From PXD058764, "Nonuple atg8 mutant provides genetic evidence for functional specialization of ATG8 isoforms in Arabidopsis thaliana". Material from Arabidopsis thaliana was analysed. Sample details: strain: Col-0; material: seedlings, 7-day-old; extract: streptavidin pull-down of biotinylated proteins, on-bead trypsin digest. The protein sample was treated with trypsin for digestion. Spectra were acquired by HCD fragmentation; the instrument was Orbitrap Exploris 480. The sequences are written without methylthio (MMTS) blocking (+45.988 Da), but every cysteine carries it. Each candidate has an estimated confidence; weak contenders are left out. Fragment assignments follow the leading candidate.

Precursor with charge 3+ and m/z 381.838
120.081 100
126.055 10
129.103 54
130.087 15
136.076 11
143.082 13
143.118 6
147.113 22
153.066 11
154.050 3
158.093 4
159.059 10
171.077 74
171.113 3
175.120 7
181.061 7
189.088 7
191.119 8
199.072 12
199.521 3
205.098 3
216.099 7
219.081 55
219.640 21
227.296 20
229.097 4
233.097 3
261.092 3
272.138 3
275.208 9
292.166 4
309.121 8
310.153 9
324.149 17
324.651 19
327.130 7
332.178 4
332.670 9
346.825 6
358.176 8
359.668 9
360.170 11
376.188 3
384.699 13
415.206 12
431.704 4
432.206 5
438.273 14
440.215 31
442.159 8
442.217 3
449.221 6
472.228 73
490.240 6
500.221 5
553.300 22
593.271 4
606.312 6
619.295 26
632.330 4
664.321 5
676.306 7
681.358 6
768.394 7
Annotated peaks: 147.113 y1, 275.208 y2, 438.273 y3, 219.640 y3++, 553.300 y4, 681.358 y5, 768.394 y6, 384.699 y6++, 449.221 y7++, 129.103 y1-H2O, 130.087 y1-NH3, 332.178 y5-H2O++, 332.670 y5-NH3++, 376.188 y6-NH3++, 440.215 y7-H2O++, 219.081 a2, 136.076 Imm-Y
Putative peptide: DMESQDYKK - very strong, 99%
Mods: none
Molecular formula: C47H74N12O19S
Matched intensity: 34%
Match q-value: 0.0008
Observed mass: 1142.492 Da
Order not shown by the fragments: D1-M2